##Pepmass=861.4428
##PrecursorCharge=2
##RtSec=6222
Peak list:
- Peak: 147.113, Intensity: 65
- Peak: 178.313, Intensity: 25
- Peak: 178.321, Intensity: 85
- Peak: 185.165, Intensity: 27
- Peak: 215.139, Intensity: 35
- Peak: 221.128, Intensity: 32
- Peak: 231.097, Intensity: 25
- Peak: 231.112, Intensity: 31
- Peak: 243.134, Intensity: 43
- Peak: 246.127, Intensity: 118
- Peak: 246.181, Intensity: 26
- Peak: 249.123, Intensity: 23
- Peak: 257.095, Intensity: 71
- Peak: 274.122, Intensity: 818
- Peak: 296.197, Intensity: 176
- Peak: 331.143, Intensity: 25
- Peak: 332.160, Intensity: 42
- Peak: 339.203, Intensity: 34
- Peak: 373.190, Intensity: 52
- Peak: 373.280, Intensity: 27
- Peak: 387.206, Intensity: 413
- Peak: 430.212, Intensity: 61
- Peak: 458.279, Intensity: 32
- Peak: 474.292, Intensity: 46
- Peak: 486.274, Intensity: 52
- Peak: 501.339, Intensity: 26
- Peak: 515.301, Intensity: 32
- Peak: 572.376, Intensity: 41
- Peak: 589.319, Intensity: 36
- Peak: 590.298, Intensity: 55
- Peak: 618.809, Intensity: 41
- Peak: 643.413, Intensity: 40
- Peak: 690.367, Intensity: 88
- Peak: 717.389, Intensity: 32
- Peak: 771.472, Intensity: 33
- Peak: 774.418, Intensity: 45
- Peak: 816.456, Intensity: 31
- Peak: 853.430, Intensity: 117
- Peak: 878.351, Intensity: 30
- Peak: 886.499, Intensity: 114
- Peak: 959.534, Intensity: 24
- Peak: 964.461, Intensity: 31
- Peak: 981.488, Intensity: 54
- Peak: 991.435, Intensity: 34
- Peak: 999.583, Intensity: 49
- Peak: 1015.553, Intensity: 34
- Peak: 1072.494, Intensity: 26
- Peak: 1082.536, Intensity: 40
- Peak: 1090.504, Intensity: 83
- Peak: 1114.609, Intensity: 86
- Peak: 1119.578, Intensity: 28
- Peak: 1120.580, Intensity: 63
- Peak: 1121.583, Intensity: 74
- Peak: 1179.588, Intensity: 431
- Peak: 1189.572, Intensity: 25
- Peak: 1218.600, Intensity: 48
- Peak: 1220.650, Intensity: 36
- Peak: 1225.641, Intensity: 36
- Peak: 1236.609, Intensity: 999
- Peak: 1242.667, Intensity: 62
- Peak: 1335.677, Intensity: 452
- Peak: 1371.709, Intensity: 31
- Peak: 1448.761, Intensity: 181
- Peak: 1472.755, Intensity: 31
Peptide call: LC(+57.02)IVGPTQYTDDLVK
Confidence in the match: 99%
Also possible: none close
PTMs: carbamidomethylation on C2 | Theoretical neutral mass: 1720.8706 Da | Explained intensity: 70% | Backbone bonds with an ion: 12 of 14 | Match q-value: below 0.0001 | Neutral mass: 1720.871 Da | Stretches of unproven order: L1-C2, D12-L13
Annotation: {"y1": 147.113, "a2": 246.127, "y2": 246.181, "b2": 274.122, "int. C(+57.02)IV": 373.190, "b3": 387.206, "int. C(+57.02)IVG": 430.212, "a4": 458.279, "y4": 474.292, "b4": 486.274, "y5": 589.319, "y10 2+": 590.298, "y11 2+": 618.809, "y6": 690.367, "y7": 853.430, "y8-NH3": 964.461, "y8": 981.488, "y9": 1082.536, "y10": 1179.588, "y11-H2O": 1218.600, "y11": 1236.609, "y12": 1335.677, "y13": 1448.761}
Likely also present: FTTEQDIDQAAQLIK/2 at m/z 860.94, with b2 249.123, y3 373.280, y4 501.339, y5 572.376, y6 643.413, y7 771.472, y8 886.499, y9 999.583, y10 1114.609, y11 1242.667, y12 1371.709, y13 1472.755

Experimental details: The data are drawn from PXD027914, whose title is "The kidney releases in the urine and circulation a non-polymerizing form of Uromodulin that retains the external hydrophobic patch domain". Recorded for this sample: organism: Homo sapiens; method: Orbitrap Fusion Lumos, trypsin digest, EThcD. Enzymatic digestion was performed using trypsin. Fragmentation used: HCD.